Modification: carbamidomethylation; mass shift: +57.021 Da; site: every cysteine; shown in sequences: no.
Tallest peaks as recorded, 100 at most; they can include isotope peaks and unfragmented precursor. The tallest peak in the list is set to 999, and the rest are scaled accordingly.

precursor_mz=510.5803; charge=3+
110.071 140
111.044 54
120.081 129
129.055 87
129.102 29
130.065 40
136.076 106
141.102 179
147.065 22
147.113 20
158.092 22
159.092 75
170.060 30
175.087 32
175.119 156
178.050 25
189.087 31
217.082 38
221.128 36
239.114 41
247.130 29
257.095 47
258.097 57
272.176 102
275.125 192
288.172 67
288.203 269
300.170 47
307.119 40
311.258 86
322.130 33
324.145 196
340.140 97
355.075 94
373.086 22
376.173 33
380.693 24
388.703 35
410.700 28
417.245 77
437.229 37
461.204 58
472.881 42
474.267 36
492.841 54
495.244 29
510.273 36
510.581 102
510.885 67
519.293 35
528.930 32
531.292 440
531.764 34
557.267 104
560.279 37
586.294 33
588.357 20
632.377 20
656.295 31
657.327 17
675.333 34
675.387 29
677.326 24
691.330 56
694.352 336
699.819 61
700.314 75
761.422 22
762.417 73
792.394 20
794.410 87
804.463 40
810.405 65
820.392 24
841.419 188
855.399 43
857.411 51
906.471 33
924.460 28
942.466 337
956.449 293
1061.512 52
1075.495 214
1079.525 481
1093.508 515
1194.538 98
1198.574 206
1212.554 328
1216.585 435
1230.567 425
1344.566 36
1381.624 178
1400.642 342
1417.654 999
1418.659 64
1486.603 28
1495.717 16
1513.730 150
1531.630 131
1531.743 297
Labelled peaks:
110.071  Imm-H
120.081  Imm-F
136.076  Imm-Y
158.092  y1-17
159.092  Imm-W
175.119  y1
272.176  a2
288.203  y2
300.170  b2
417.245  y3
437.229  b3
461.204  int. WHH
510.581  prec^3+
531.292  y4
677.326  y5-17
694.352  y5
699.819  y10-18^2+
700.314  y10-17^2+
841.419  y6
956.449  y7
1075.495  y8-18
1093.508  y8
1212.554  y9-18
1230.567  y9
Rank 1: IWHHS(fo)FYNELR [good]
Modified residues: formylation on S5
Chemical formula: C72H96N20O18
Monoisotopic mass: 1528.7211 Da
Precursor mass error: -1.4 ppm
Matched intensity: 38%
Cleavages seen: 9 of 10
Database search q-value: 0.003
Measured neutral mass: 1528.719 Da

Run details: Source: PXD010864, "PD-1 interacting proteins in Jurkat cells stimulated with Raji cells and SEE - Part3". The sample is from Homo sapiens. Experimental condition: strain: Jurkat T cells with Raji B cells; material: cell lysate; extract: Strep-Tactin affinity purification of PD-1 complexes. The digestion used trypsin. The peptides were measured on Orbitrap Fusion Lumos. Processing: isotope clusters collapsed and converted to charge 1; other peaks left as measured.